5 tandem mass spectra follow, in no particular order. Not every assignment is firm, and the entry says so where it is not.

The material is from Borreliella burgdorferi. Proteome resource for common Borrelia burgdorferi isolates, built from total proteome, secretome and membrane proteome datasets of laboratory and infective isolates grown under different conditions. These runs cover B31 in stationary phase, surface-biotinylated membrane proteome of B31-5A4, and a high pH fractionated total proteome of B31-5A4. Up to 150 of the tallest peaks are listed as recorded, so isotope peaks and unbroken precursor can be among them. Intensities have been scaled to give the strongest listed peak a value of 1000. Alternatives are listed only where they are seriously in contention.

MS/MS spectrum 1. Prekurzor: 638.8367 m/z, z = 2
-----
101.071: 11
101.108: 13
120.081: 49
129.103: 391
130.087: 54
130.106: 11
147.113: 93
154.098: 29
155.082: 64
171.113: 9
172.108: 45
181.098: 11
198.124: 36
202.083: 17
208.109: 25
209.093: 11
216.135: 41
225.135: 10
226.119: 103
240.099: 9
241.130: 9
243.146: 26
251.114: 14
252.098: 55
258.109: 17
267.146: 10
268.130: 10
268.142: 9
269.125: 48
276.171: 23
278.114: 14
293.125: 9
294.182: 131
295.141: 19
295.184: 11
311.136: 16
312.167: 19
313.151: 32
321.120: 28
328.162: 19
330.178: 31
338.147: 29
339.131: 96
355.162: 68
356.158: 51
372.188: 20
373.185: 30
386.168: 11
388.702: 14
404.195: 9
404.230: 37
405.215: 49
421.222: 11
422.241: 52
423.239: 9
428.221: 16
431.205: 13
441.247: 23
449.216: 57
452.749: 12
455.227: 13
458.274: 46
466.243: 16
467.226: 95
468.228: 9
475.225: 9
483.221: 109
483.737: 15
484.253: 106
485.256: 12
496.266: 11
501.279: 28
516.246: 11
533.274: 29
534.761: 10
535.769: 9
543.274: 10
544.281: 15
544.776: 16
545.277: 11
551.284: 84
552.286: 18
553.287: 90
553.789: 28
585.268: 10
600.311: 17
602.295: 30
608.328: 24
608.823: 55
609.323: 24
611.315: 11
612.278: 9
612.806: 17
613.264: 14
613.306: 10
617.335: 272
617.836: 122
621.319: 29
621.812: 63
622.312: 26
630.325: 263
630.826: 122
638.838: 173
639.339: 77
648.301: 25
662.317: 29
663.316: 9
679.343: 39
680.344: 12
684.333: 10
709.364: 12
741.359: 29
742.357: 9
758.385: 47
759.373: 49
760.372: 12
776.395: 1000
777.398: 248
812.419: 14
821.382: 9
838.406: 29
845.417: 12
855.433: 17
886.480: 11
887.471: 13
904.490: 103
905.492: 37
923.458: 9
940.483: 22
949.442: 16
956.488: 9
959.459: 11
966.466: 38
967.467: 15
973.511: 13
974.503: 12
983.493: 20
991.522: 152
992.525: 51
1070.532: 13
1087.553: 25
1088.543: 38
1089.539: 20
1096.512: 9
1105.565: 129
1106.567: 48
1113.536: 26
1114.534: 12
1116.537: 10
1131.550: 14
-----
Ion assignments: none made
Peptide candidates: not identified

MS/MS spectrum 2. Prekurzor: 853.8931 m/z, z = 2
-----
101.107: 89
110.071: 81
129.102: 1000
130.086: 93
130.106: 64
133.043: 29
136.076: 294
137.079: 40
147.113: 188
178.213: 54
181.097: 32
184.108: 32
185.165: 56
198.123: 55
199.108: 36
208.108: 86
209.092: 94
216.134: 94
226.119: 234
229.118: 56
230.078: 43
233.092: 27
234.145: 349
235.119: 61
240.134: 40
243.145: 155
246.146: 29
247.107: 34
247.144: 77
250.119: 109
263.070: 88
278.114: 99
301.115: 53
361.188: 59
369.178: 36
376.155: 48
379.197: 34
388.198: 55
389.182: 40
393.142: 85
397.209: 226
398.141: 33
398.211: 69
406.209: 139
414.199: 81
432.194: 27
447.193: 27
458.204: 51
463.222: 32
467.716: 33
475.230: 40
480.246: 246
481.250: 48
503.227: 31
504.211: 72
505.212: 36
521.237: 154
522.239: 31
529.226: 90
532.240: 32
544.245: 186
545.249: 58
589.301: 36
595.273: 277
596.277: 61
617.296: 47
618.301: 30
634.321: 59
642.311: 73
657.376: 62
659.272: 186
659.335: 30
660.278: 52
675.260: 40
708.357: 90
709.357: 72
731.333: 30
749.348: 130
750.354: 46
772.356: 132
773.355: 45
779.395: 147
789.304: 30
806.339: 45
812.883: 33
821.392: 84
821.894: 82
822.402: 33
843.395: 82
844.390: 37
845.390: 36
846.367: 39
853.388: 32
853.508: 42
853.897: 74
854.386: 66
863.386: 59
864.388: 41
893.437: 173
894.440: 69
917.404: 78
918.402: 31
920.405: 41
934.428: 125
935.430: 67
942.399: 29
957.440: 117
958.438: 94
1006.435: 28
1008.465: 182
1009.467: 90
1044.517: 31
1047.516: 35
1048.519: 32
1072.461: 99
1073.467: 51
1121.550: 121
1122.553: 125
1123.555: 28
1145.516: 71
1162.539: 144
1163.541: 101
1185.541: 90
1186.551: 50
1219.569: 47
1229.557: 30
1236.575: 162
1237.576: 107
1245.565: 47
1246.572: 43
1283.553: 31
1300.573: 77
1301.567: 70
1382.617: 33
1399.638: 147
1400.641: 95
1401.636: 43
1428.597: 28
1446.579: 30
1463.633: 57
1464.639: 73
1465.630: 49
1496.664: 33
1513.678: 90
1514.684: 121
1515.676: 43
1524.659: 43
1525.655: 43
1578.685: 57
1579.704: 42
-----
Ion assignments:
mz,ion
101.11,a1
129.10,y1-H2O
130.09,y1-NH3
130.11,y1-H2O 13C
136.08,Imm-Y
137.08,Imm-Y 13C
147.11,y1
216.13,y2-H2O
226.12,b2-NH3
229.12,int DL
230.08,int DN
234.15,y2
243.15,b2
250.12,int NY-CO
263.07,int DM(+15.99)
278.11,int NY
301.12,int DNA
376.16,int LDM(+15.99)
379.20,y3-H2O
388.20,b3-H2O
389.18,b3-NH3
393.14,int NYD
397.21,y3
398.14,int M(+15.99)YS
398.21,y3 13C
406.21,b3
414.20,int LDNA
447.19,int ALDM(+15.99)
467.72,b8++
480.25,y4-CH4SO
481.25,y4-CH4SO 13C
503.23,b4-H2O
504.21,b4-NH3
505.21,b4-NH3 13C
521.24,b4
522.24,b4 13C
544.25,y4
545.25,y4 13C
595.27,y5-CH4SO
596.28,y5-CH4SO 13C
617.30,b5-NH3
618.30,b5-NH3 13C
634.32,b5
659.27,y5
660.28,y5 13C
708.36,y6-CH4SO
709.36,y6-CH4SO 13C
731.33,b6-H2O
749.35,b6
750.35,b6 13C
772.36,y6
773.36,y6 13C
779.40,y7-CH4SO
821.39,prec-CH4SO++
821.89,prec-CH4SO++ 13C
822.40,prec-CH4SO++ 13C2
843.40,y7
844.39,y7 13C
845.39,y7 13C2
846.37,b7-NH3
853.39,prec++
853.90,prec++ 13C
854.39,prec++ 13C2
863.39,b7
864.39,b7 13C
893.44,y8-CH4SO
894.44,y8-CH4SO 13C
917.40,b8-NH3
918.40,b8-NH3 13C
934.43,b8
935.43,b8 13C
957.44,y8
958.44,y8 13C
1008.47,y9-CH4SO
1009.47,y9-CH4SO 13C
1047.52,b9
1048.52,b9 13C
1072.46,y9
1073.47,y9 13C
1121.55,y10-CH4SO
1122.55,y10-CH4SO 13C
1123.56,y10-CH4SO 13C2
1145.52,b10-NH3
1162.54,b10
1163.54,b10 13C
1185.54,y10
1186.55,y10 13C
1236.58,y11-CH4SO
1237.58,y11-CH4SO 13C
1245.57,b11-CH4SO
1246.57,b11-CH4SO 13C
1283.55,y11-NH3
1300.57,y11
1301.57,y11 13C
1399.64,y12-CH4SO
1400.64,y12-CH4SO 13C
1401.64,y12-CH4SO 13C2
1463.63,y12
1464.64,y12 13C
1465.63,y12 13C2
1513.68,y13-CH4SO
1514.68,y13-CH4SO 13C
1515.68,y13-CH4SO 13C2
Peptide candidates:
1) KNYDLDNALDM(+15.99)YSK with an M+1 precursor, 0.98
Monoisotopic mass: 1704.7665 Da | Order not shown by the fragments: K1-N2

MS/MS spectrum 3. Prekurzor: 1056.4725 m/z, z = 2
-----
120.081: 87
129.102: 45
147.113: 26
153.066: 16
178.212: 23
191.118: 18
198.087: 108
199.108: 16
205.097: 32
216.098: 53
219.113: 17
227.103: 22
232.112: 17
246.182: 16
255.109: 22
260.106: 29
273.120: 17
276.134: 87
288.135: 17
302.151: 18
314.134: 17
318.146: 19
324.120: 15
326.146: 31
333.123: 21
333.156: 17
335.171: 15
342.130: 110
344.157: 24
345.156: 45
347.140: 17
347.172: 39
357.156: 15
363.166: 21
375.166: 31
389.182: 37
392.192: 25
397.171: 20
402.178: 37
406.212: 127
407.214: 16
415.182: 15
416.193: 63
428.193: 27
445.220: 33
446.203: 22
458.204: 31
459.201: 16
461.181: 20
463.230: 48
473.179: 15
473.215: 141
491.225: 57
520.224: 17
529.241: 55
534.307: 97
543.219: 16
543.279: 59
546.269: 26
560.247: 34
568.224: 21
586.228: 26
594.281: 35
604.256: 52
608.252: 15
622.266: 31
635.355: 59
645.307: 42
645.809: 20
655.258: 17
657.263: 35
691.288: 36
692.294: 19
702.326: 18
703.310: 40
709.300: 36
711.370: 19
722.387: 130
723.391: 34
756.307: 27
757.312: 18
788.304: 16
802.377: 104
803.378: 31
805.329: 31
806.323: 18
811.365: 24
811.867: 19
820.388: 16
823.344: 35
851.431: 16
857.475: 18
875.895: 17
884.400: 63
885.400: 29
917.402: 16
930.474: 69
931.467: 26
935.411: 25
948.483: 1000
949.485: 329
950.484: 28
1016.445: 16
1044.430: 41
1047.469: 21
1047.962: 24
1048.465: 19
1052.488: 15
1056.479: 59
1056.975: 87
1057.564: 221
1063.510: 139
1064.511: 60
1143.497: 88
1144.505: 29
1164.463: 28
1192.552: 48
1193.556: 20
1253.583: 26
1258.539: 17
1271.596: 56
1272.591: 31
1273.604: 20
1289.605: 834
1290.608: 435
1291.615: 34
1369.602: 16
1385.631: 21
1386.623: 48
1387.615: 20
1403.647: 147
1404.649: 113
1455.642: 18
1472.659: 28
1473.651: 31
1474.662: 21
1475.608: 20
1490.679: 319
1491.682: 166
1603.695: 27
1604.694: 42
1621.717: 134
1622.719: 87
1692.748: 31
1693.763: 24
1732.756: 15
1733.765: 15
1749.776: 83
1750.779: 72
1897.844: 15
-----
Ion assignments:
mz,ion
120.08,Imm-F
129.10,y1-H2O
147.11,y1
191.12,int AF-CO
198.09,b3-H2O
199.11,int PE-CO
205.10,int FG
216.10,b3
219.11,int AF
227.10,int PE
232.11,int C(+57.02)V-CO
246.18,y2
260.11,int C(+57.02)V
276.13,int AFG
314.13,int PES
324.12,int PED-H2O
333.12,int MSN
335.17,a4
342.13,int PED
345.16,b4-H2O
347.14,int GAMS
347.17,int AFGA
363.17,b4
389.18,y3-NH3
402.18,b5-H2O
406.21,y3
407.21,y3 13C
415.18,int PEST
463.23,a6
473.22,b6-H2O
491.23,b6
534.31,y4
543.28,int PESTK
568.22,int PEDPE
604.26,b7-H2O
622.27,b7
635.36,y5
645.31,y11++
645.81,y11++ 13C
655.26,int PEDPES
691.29,b8-H2O
692.29,b8-H2O 13C
702.33,y12++
703.31,int PESTKC(+57.02)
709.30,b8
722.39,y6
723.39,y6 13C
805.33,b9-H2O
806.32,b9-H2O 13C
811.37,y14++
811.87,y14++ 13C
823.34,b9
851.43,y7
930.47,y8-H2O
931.47,y8-H2O 13C
948.48,y8
949.49,y8 13C
950.48,y8 13C2
1047.47,prec-H2O++
1047.96,prec-H2O++ 13C
1048.47,prec-H2O++ 13C2
1056.48,prec++
1056.98,prec++ 13C
1063.51,y9
1064.51,y9 13C
1164.46,b12
1192.55,y10
1193.56,y10 13C
1271.60,y11-H2O
1272.59,y11-H2O 13C
1273.60,y11-H2O 13C2
1289.61,y11
1290.61,y11 13C
1291.62,y11 13C2
1385.63,y12-H2O
1386.62,y12-NH3
1387.62,y12-NH3 13C
1403.65,y12
1404.65,y12 13C
1472.66,y13-H2O
1473.65,y13-NH3
1474.66,y13-NH3 13C
1490.68,y13
1491.68,y13 13C
1604.69,y14-NH3
1621.72,y14
1622.72,y14 13C
1692.75,y15
1693.76,y15 13C
1732.76,y16-NH3
1733.77,y16-NH3 13C
1749.78,y16
1750.78,y16 13C
Peptide candidates:
1) GSAFGAMSNPEDPESTKC(+57.02)VK, 0.99
Monoisotopic mass: 2110.9300 Da | Order not shown by the fragments: G1-A3

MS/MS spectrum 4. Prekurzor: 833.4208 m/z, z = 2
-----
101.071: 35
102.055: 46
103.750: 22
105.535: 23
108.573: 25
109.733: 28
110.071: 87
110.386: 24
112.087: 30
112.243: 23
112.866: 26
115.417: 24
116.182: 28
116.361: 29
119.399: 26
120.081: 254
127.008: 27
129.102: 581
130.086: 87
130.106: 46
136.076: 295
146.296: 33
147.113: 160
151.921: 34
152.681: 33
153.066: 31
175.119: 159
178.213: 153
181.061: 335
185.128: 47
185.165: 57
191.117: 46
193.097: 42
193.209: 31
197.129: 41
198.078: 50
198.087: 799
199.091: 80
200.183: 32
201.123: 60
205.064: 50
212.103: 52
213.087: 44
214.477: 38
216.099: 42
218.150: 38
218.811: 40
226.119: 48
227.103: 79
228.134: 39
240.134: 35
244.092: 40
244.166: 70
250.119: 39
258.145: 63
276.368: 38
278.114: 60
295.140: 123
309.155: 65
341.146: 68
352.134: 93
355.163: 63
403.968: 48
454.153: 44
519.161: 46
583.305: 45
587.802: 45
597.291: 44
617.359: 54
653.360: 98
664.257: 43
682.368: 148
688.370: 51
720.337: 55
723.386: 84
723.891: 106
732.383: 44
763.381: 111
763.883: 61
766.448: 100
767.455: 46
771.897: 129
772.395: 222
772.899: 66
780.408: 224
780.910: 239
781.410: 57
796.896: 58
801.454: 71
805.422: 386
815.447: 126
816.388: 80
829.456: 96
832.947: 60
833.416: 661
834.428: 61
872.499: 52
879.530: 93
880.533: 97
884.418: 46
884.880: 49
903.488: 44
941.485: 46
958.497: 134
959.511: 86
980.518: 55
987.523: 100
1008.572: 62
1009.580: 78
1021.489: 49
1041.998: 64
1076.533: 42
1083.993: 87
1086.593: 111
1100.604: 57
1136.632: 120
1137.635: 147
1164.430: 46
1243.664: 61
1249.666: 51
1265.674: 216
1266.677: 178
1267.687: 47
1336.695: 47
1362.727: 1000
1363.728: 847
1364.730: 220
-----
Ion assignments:
mz,ion
101.07,Imm-Q
102.06,Imm-E
112.09,Imm-R-NH3
136.08,Imm-Y
175.12,y1
355.16,int PEQ
597.29,int PEQEL
653.36,y5
766.45,y6
767.46,y6 13C
833.42,prec++
879.53,y7
880.53,y7 13C
1008.57,y8
1009.58,y8 13C
1136.63,y9
1137.64,y9 13C
1265.67,y10
1266.68,y10 13C
1267.69,y10 13C2
1362.73,y11
1363.73,y11 13C
1364.73,y11 13C2
Peptide candidates:
1) (+42.01)-NM(+15.99)PEQELLTTYLR, 0.90
Monoisotopic mass: 1664.8080 Da | Order not shown by the fragments: N1-M2, T9-L12

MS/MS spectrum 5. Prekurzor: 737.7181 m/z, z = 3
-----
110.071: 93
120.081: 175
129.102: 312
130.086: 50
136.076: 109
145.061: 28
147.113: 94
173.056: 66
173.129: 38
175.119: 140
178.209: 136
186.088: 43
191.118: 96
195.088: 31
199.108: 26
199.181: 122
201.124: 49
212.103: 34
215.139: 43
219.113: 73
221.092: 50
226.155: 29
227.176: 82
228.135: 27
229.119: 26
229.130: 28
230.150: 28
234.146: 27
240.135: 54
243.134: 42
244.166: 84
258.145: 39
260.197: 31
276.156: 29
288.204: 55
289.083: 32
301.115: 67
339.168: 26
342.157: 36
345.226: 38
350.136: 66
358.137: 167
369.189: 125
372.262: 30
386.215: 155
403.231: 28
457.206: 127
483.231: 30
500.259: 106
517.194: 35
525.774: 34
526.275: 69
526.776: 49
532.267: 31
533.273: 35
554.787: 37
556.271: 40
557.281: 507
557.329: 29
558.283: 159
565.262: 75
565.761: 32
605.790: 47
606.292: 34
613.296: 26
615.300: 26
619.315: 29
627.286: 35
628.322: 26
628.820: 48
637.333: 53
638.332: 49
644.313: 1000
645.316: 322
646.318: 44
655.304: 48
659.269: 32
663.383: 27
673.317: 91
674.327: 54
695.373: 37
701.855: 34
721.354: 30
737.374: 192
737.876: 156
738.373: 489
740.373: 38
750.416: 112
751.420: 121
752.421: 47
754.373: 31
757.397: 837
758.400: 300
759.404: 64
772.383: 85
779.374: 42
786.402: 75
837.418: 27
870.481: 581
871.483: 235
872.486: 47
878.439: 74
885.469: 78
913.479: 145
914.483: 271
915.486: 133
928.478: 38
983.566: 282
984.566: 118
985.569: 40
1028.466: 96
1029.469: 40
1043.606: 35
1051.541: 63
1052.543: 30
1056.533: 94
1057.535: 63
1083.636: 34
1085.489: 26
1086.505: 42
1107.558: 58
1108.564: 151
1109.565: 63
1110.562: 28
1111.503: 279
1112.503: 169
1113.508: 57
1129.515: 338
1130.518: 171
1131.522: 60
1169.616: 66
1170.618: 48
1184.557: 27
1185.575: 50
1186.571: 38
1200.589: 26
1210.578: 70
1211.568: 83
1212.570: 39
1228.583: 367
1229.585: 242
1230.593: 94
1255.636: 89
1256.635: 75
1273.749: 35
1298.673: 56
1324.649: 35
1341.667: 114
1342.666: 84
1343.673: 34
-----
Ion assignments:
mz,ion
145.06,int SG
173.13,int TV-CO
175.12,y1
199.18,int II-CO
201.12,int TV
212.10,int NP
227.18,int II
240.14,int ISG-H2O
258.15,int ISG
301.12,b2
358.14,b3
369.19,y3-NH3
386.22,y3
457.21,b4
483.23,y4-NH3
500.26,y4
556.27,b5
557.28,y5
558.28,y5 13C
565.26,b10++
565.76,b10++ 13C
605.79,b11-H2O++
606.29,b11-H2O++ 13C
627.29,y6-NH3
644.31,y6
645.32,y6 13C
646.32,y6 13C2
740.37,y7-NH3
757.40,y7
758.40,y7 13C
759.40,y7 13C2
870.48,y8
871.48,y8 13C
872.49,y8 13C2
913.48,b17++
983.57,y9
984.57,y9 13C
985.57,y9 13C2
1028.47,b9
1029.47,b9 13C
1111.50,b10-H2O
1112.50,b10-H2O 13C
1113.51,b10-H2O 13C2
1129.52,b10
1130.52,b10 13C
1131.52,b10 13C2
1200.59,a11
1210.58,b11-H2O
1211.57,b11-NH3
1212.57,b11-NH3 13C
1228.58,b11
1229.59,b11 13C
1230.59,b11 13C2
1298.67,y12
1324.65,b12-NH3
1341.67,b12
1342.67,b12 13C
1343.67,b12 13C2
Peptide candidates:
1) (+42.01)-EQ(+0.98)GVVNDKDTVIIISGNPNR, 0.90
Monoisotopic mass: 2210.1179 Da | Order not shown by the fragments: E1-Q2, N6-K8, P18-N19